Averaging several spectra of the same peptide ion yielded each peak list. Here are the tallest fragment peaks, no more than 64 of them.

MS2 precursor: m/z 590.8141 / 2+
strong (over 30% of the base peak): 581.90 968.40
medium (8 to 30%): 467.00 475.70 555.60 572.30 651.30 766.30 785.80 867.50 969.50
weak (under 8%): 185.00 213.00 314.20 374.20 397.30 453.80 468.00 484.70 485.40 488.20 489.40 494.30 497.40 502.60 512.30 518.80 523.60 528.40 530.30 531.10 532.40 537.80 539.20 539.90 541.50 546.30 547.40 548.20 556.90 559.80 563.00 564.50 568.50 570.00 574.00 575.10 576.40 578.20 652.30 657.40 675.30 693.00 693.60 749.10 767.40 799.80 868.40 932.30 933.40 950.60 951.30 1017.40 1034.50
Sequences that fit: {"VLTTDYNNLK": "99%"}
Modifications: none
Cleavages seen: 5 of 9
Taxon: Schizosaccharomyces pombe
Peaks accounted for:
488.20  y4
651.30  y5 +Y
766.30  y6 +D
867.50  y7 +T
968.40  y8 +T
484.70  y8 2+
213.00  b2 +VL
314.20  b3 +T
530.30  b5 +TD
475.70  y8-H2O 2+
397.30  b4-H2O
512.30  b5-H2O
185.00  a2
581.90  precursor-H2O 2+
489.40  y4 iso1
652.30  y5 iso1
767.40  y6 iso1
868.40  y7 iso1
969.50  y8 iso1

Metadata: Taxonomy: Schizosaccharomyces pombe. MS/MS fragmentation: CID. Fragments were measured at unit resolution, so match them within 0.5 m/z.